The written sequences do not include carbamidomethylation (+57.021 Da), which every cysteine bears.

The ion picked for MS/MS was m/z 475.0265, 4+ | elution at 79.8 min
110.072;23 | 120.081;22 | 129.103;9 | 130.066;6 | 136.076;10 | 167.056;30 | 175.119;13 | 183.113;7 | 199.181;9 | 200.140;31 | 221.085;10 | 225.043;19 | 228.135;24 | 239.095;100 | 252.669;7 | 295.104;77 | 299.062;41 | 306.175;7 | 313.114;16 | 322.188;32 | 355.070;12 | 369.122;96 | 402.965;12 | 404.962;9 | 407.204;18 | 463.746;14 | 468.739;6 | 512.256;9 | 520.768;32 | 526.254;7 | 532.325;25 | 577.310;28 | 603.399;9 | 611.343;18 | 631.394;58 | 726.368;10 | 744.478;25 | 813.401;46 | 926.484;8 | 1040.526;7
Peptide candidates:
  ALHPLVILNISDHWIR (confidence 99%)
Chemical formula: C89H141N25O21
Calculated mass: 1896.0734 Da
Backbone bonds with an ion: 10 of 15
From protein: COP9 signalosome complex subunit 6 (COPS6, Q7L5N1)
Protein positions: 42-57
Order taken from the database: A1-H3, P4-L5, H13-I15
Fragment matches: 175.119: y1; 611.343: y4; 306.175: y4++; 726.368: y5; 813.401: y6; 407.204: y6++; 926.484: y7; 463.746: y7++; 1040.526: y8; 520.768: y8++; 577.310: y9++; 322.188: b3; 532.325: b5; 631.394: b6; 744.478: b7; 512.256: y8-NH3++; 603.399: a6; 110.072: imm. H

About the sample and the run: The sample comes from Homo sapiens. Sample details: extract: K-GG peptide immunoprecipitation. Method used for fragmentation: HCD.